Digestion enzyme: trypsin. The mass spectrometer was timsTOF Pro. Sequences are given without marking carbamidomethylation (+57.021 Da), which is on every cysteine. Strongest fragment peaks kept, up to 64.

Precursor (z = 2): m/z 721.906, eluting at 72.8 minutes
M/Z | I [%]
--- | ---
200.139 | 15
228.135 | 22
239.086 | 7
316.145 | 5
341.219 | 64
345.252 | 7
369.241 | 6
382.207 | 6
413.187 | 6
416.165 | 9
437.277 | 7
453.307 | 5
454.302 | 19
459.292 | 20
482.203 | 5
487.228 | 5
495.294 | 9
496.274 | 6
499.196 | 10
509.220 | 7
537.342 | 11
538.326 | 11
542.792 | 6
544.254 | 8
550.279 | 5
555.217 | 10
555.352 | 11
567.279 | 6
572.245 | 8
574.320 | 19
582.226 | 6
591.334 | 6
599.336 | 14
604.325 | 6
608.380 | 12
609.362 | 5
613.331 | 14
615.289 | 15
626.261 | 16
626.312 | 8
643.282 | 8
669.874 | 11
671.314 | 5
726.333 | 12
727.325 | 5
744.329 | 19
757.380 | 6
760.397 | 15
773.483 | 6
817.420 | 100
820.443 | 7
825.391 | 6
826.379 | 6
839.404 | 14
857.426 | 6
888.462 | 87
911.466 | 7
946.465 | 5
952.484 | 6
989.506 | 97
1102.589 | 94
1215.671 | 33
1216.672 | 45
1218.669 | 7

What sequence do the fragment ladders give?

The precursor, m/z 721.906 with charge state 2+, has neutral mass 1441.797 Da.

y ladder as read from the C-terminus, with water plus a proton (19.018) as the base:
y? 345.252: +326.234 = a gap, not read here
y? 459.292: +114.040 = N
y? 574.320: +115.028 = D
y? 760.397: +186.077 = W
y? 817.420: +57.023 = G
y? 888.462: +71.042 = A
y? 989.506: +101.044 = T
y? 1102.589: +113.083 = L/I
y? 1215.671: +113.082 = L/I
From: last y ion; to: whole peptide (MH+); difference: 227.13 = a mass that would fit A + R, or L/I + N, or Q + V

b series, read from the N-terminus, starting from a proton (1.007):
b2 228.135: +227.128 = a mass that would fit A + R, or L/I + N, or Q + V
b3 341.219: +113.084 = L/I
b4 454.302: +113.083 = L/I
b5 555.352: +101.050 = T

So far the sequence reads <227.128>LLTAGWDN<326.234>, with masses in place of the unread parts. Read L as L or I.

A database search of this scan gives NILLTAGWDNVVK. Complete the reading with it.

Gap 227.128 -> NI (227.127)
Gap 326.234 -> VVK (326.232)
Peptide mass: 1441.793 Da (calculated).

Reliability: confident
Assignments: 200.139 a2, 228.135 b2, 341.219 b3, 345.252 y3, 437.277 b4-NH3, 454.302 b4, 459.292 y4, 537.342 b5-H2O, 538.326 b5-NH3, 542.792 y10-H2O++, 555.352 b5, 574.320 y5, 599.336 y11-H2O++, 608.380 b6-H2O, 609.362 b6-NH3, 760.397 y6, 817.420 y7, 888.462 y8, 989.506 y9, 1102.589 y10, 1215.671 y11, 1216.672 y11 13C